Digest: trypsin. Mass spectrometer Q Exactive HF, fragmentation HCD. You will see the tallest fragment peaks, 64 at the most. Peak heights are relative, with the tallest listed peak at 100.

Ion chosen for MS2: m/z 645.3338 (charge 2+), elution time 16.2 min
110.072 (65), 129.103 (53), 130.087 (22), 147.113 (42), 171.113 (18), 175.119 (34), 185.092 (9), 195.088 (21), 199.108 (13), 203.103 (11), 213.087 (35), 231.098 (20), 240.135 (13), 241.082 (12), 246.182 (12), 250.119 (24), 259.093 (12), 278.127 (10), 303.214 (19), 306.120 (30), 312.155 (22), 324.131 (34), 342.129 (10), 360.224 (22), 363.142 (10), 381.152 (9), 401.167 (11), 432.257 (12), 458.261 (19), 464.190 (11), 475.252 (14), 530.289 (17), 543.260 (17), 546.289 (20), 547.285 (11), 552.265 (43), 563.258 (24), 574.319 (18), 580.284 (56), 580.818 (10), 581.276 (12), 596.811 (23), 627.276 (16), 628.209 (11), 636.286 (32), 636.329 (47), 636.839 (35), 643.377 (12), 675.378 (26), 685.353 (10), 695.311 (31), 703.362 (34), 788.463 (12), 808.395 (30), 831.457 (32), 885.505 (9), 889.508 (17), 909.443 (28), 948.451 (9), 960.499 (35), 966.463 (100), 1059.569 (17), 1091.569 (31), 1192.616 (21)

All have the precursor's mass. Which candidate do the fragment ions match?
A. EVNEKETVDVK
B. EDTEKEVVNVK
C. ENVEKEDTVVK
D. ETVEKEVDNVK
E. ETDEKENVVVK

Pick D, ETVEKEVDNVK. Number of matched b and y ions: 3 for A, 4 for B, 3 for C, 12 for D and 6 for E.

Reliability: very strong, 99%
Fragment matches: 129.103 -> y1-H2O; 130.087 -> y1-NH3; 147.113 -> y1; 203.103 -> a2; 213.087 -> b2-H2O; 231.098 -> b2; 246.182 -> y2; 312.155 -> b3-H2O; 360.224 -> y3; 458.261 -> int. TVEK; 475.252 -> y4; 530.289 -> y9++; 574.319 -> y5; 580.818 -> y10++; 636.329 -> p-H2O++; 685.353 -> y6-H2O; 703.362 -> y6; 831.457 -> y7; 960.499 -> y8; 1059.569 -> y9
Apparently also in the isolation window: EGHGTIDSGNFR (2+, m/z 645.30): 175.119 -> y1; 324.131 -> b3; 381.152 -> b4; 580.284 -> y5; 695.311 -> y6; 808.395 -> y7; 909.443 -> y8; 966.463 -> y9